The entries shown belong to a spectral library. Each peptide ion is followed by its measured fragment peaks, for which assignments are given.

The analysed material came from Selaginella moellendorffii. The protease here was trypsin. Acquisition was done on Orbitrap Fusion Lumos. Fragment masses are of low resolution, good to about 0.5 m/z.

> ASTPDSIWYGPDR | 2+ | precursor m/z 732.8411
    645.18 | 1000 = y11-H2O(2+)
    603.67 | 747 = y10(2+)
    715.60 | 517
    654.14 | 342 = y11(2+)
    714.85 | 302
    793.55 | 302 = y6
    680.34 | 282
    724.22 | 276 = p-H2O(2+)
    444.32 | 184 = y4
    794.60 | 172 = y6+i
    681.15 | 171
    646.03 | 164
    607.47 | 160 = y5
    906.55 | 143 = y7
    707.37 | 135
    604.50 | 128
    721.40 | 127
    1205.81 | 124 = y10
    858.53 | 121 = b8
    994.79 | 121
    1206.85 | 114 = y10+i
    985.60 | 111
    666.26 | 110
    722.28 | 110
    700.97 | 105
    723.31 | 97
    636.40 | 95
    637.30 | 94
    710.74 | 93
    724.94 | 88
    993.64 | 85 = y8
    642.67 | 84
    718.02 | 83
    719.11 | 83
    608.46 | 83 = y5+i
    1021.61 | 80 = b9
    706.41 | 79
    716.80 | 79
    822.46 | 79
    708.44 | 77
Reliability: very high, 99%

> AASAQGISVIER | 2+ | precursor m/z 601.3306
    592.93 | 1000
    592.26 | 918 = p-H2O(2+)
    722.19 | 789
    576.27 | 752
    773.61 | 739 = y7
    765.24 | 734
    583.74 | 383
    510.45 | 333
    766.18 | 320
    901.66 | 309 = y8
    774.60 | 288 = y7+i
    581.34 | 273 = b7-H2O
    730.71 | 196
    716.68 | 189 = y6
    588.68 | 187
    902.69 | 183 = y8+i
    417.33 | 179 = y3
    530.57 | 171 = y10(2+)
    429.32 | 163 = b5
    516.47 | 158 = y4
    722.92 | 148
    613.04 | 144
    582.65 | 141
    919.77 | 136
    589.71 | 135
    584.51 | 131
    767.44 | 129 = b9-H2O
    579.15 | 123
    451.45 | 123 = y8(2+)
    764.33 | 117
    918.95 | 117
    795.25 | 115
    591.06 | 109
    586.33 | 108
    701.36 | 107
    768.35 | 106
    686.65 | 104
    556.80 | 100
    706.48 | 100
    564.61 | 96
Reliability: very high, 99%

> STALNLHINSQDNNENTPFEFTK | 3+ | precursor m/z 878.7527
    867.35 | 1000
    768.59 | 609 = y6
    868.05 | 576
    934.34 | 535 = b17(2+)
    826.83 | 524 = b15(2+)
    861.87 | 498
    983.69 | 403 = y8
    1112.85 | 312 = y9
    925.45 | 293
    769.59 | 292 = y6+i
    869.62 | 291 = y7
    818.25 | 268
    1194.49 | 242 = b21(2+)
    1121.02 | 230
    984.65 | 215 = y8+i
    762.23 | 212 = b14(2+)
    836.27 | 205 = y14(2+)
    1185.65 | 203
    964.75 | 194 = b9
    965.78 | 175
    926.22 | 173
    1216.53 | 169
    1186.40 | 167
    1179.89 | 166
    862.84 | 166
    860.94 | 161
    1224.01 | 157 = y21(2+)
    850.79 | 136
    917.30 | 134
    908.64 | 133
    1113.85 | 132 = y9+i
    1227.90 | 131
    1245.07 | 131
    810.86 | 130
    753.70 | 128
    1131.95 | 126 = y19(2+)
    1236.10 | 126
    1112.04 | 123
    916.51 | 116
    809.76 | 116
Reliability: very high, 99%